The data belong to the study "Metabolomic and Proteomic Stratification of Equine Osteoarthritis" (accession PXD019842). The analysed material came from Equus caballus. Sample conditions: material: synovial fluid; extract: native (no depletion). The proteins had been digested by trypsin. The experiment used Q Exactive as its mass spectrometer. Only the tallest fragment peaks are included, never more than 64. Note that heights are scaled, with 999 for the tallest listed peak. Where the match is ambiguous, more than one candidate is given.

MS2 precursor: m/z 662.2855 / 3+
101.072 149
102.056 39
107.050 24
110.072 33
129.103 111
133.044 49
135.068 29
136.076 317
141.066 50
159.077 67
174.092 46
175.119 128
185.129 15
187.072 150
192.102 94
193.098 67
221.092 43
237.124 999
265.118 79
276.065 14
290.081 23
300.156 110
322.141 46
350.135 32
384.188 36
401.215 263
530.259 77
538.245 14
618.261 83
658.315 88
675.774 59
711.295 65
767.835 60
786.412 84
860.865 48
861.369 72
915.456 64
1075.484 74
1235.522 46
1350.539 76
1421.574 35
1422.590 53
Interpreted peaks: 175.119 is y1 +R | 401.215 is y3 +PE | 530.259 is y4 +E | 658.315 is y5 +Q | 786.412 is y6 +K | 915.456 is y7 +E | 1075.484 is y8 +C[Carbamidomethyl] | 538.245 is y8(2+) | 1235.522 is y9 +C[Carbamidomethyl] | 618.261 is y9(2+) | 1350.539 is y10 +D | 675.774 is y10(2+) | 1421.574 is y11 +A | 711.295 is y11(2+) | 767.835 is y12(2+) +L | 860.865 is y14(2+) +GE | 265.118 is b2 +TY | 322.141 is b3 +G | 384.188 is y3-NH3 | 192.102 is y3-H2O(2+) | 237.124 is a2 | 159.077 is internal GE-CO | 185.129 is internal LA | 187.072 is internal GE | 193.098 is internal YG-CO | 221.092 is internal YG | 276.065 is internal DC[Carbamidomethyl] | 290.081 is internal C[Carbamidomethyl]E | 300.156 is internal GEL | 350.135 is internal YGE | 101.072 is imm. Q | 102.056 is imm. E | 133.044 is imm. C(cam) | 136.076 is imm. Y | 861.369 is y14(2+)+i | 1422.590 is y11+i
Suggested sequence: TYGELADC[Carbamidomethyl]C[Carbamidomethyl]EKQEPER
Est. probability: 99%
Modifications: carbamidomethylation on C8 and carbamidomethylation on C9 | Chemical formula: C80H125N23O32S2 | Mass error: +2.2 ppm | Cleavages seen: 13 of 15 | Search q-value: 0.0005 | Termini: one end was not made by the enzyme